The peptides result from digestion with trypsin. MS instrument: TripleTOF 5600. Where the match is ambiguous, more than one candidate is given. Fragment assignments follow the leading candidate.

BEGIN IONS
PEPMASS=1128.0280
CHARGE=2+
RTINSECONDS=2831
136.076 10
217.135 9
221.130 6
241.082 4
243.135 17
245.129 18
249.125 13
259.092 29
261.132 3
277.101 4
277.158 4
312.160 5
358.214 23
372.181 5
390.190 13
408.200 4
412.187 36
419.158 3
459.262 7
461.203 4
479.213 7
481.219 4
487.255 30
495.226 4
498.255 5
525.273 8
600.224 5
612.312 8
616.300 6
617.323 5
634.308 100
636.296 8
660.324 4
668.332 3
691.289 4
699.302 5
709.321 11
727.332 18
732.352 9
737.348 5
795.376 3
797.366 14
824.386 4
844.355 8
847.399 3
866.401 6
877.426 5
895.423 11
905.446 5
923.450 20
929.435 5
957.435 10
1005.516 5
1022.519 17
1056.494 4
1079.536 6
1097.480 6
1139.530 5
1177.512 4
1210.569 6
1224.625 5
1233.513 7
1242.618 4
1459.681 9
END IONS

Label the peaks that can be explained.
{"Imm-Y": 136.08, "int PF-CO": 217.14, "a(2)": 221.13, "int LE": 243.14, "int PF": 245.13, "b(2)": 249.13, "y(2)-H2O": 259.09, "y(2)": 277.10, "int PFL": 358.21, "y(3)-H2O": 372.18, "y(3)": 390.19, "b(3)": 412.19, "int YLSD": 479.21, "int PFLE": 487.26, "b(4)": 525.27, "b(5)": 612.31, "y(5)-H2O": 616.30, "y(5)": 634.31, "b(6)-H2O": 709.32, "b(6)": 727.33, "y(6)": 797.37, "b(7)": 824.39, "b(8)-H2O": 905.45, "b(8)": 923.45, "b(9)": 1022.52, "b(10)": 1079.54, "y(10)": 1233.51, "b(11)": 1242.62}

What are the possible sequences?
TFYLSDPVVGYTDYPFLEE (99%)

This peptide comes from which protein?
12-oxophytodienoate reductase 11 (E5676_scaffold453G00310, A0A5D3C882), residues 358 to 376; it is shared, with other genes numbering 1.

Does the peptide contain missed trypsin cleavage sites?
No, none.

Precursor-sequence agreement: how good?
A theoretical m/z of 1128.0252 puts the error at +2.5 ppm.

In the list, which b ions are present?
b2, b3, b4, b5, b6, b7, b8, b9, b10 and b11.